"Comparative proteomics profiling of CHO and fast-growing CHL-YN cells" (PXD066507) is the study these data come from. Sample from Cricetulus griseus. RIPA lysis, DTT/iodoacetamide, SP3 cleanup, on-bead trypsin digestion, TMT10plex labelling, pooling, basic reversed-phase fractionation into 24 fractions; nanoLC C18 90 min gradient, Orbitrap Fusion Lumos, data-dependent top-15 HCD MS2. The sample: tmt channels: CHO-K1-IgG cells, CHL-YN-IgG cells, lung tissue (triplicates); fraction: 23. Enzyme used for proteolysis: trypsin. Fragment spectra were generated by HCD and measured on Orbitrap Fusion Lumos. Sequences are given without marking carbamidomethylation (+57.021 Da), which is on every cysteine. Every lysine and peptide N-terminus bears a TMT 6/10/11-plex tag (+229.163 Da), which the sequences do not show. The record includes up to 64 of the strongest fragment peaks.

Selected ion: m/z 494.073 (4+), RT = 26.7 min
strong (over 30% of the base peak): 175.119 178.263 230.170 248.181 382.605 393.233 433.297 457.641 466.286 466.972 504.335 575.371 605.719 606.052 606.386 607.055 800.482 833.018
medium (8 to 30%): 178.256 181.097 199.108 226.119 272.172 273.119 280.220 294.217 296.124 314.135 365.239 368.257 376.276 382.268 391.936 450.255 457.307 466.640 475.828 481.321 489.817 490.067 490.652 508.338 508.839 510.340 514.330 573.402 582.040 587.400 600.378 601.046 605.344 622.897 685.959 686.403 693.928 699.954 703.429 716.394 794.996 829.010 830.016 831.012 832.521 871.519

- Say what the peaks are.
  376.276 [y1 +K]; 433.297 [y2 +G]; 504.335 [y3 +A]; 575.371 [y4 +A]; 703.429 [y5 +Q]; 800.482 [y6 +P]; 871.519 [y7 +A]; 693.928 [y10++ +GTK]; 294.217 [b1++ +K]; 368.257 [b4+++ +GTK]; 587.400 [b5++ +A]; 391.936 [b5+++]; 699.954 [b7++ +PQ]; 466.972 [b7+++]; 490.652 [b8+++ +A]; 514.330 [b9+++ +A]; 686.403 [y5-NH3]; 489.817 [precursor-NH3++++]; 230.170 [whole tag]; 490.067 [precursor-NH3++++ M+1]

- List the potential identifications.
  KGTKAPQAAGK [99%]

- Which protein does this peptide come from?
  Obg-like ATPase 1 (Ola1, A0A8C2LGT8), residues 323 to 333.

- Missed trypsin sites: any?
  The count is 2, after K1 and K4.